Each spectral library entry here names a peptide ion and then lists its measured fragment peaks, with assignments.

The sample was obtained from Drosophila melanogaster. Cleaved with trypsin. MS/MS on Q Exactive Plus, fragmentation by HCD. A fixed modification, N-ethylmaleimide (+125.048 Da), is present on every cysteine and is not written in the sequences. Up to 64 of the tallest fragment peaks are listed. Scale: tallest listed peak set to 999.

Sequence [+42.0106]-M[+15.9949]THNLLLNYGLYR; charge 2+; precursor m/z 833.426
<peaks>
1404.708/174
1403.683/360
1402.663/105
1375.752/205 (y11)
1350.623/87
1316.686/101
1238.691/461 (y10)
1203.540/274
1202.541/227
1201.538/131
1151.577/83
1145.620/145
1132.506/294
1131.503/279
1130.500/150
1124.648/318 (y9)
1038.489/87
1032.533/699
1011.564/585 (y8)
931.489/196
898.479/487 (y7)
881.457/112 (b7)
824.421/999 (prec-H2O++)
816.396/103
815.911/182
815.415/99
801.427/433 (prec-CH4SO++)
800.452/187
792.422/236
785.395/359 (y6)
783.913/101
768.372/170 (b6)
740.920/152
738.903/87 (y12++)
700.403/176
688.379/329 (y11++)
671.352/153 (y5)
655.288/244 (b5)
637.277/91 (b5-H2O)
542.204/167 (b4)
524.192/98 (b4-H2O)
518.296/100
508.289/146 (y4)
502.230/128
405.210/127
348.159/111
338.183/127 (y2)
261.160/152
261.127/191
259.104/100
244.166/82
242.150/85
233.165/308
209.092/112
201.124/112
185.128/251
180.102/249
175.119/294 (y1)
173.129/111
147.113/89
137.117/127
136.076/289 (imm(Y))
129.103/166
120.081/355
</peaks>
Confidence: fairly confident

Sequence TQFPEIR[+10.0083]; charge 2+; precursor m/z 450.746
<peaks>
782.407/45 (y6-NH3)
770.411/112
735.415/74
691.365/54
671.376/754 (y5)
670.376/49
655.384/61
630.394/156
588.347/280
547.262/75
531.326/68
524.307/578 (y4)
508.349/66
480.225/46
474.304/50
434.261/100
419.230/56
411.705/66
395.264/156
394.110/48
391.215/59 (y6-H2O++)
377.183/59 (b3)
361.183/107
311.139/48
298.212/224 (y2)
283.144/236
272.166/55
269.150/162
262.657/89 (y4++)
246.156/95
241.155/177
230.114/836 (b2)
215.139/68
213.160/50
212.103/75 (b2-H2O)
202.119/52 (a2)
201.124/53
197.129/48
195.077/214
185.165/101
185.128/242 (y1)
175.119/193
173.129/91
159.092/53
155.127/54
147.113/86
143.118/50
137.117/61
136.076/544
129.103/121
128.107/146
120.081/247 (imm(F))
119.082/477
110.072/92
104.053/259
102.055/81 (imm(E))
101.072/55 (imm(Q))
87.056/60
86.097/999 (imm(L/I))
84.081/78
84.045/160 (imm(E-H2O))
74.061/518 (a1)
72.082/321
70.066/198 (imm(P))
</peaks>
Confidence: fairly confident

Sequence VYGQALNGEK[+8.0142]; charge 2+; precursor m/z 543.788
<peaks>
987.499/191 (y9)
932.468/49
845.436/106
824.436/907 (y8)
823.435/38
807.410/64 (y8-NH3)
767.417/65 (y7)
758.405/37
750.388/31 (y7-NH3)
684.381/35
639.356/215 (y6)
600.336/30
568.319/105 (y5)
525.791/33
525.340/50
525.278/35
521.189/248
515.294/210
513.272/26
494.253/80 (y9++)
485.740/31 (y9-NH3++)
485.310/24
480.265/51
459.756/24
455.234/101 (y4)
430.205/90 (b4-H2O)
375.205/31 (y7-H2O++)
349.151/37 (int(YGQ))
345.213/46
341.192/50 (y3)
337.188/27
320.161/40 (b3)
263.139/255 (b2)
257.125/37 (int(GQA))
256.165/34
243.134/61
235.144/999 (a2)
225.124/49
221.092/37 (int(YG))
215.139/90
213.160/27
201.124/33
197.129/33
186.088/39 (int(GQ))
185.165/48
185.128/26 (int(AL))
175.119/66
174.055/25
159.077/23
155.127/66 (y1)
147.113/61
137.117/76 (y1-H2O)
136.076/747 (imm(Y))
130.086/31
129.103/95
128.107/161
110.072/60
102.055/29 (imm(E))
101.072/55 (imm(Q))
91.604/48
90.095/44
86.097/209 (imm(L/I))
84.082/61
84.045/37 (imm(E-H2O))
</peaks>
Confidence: confident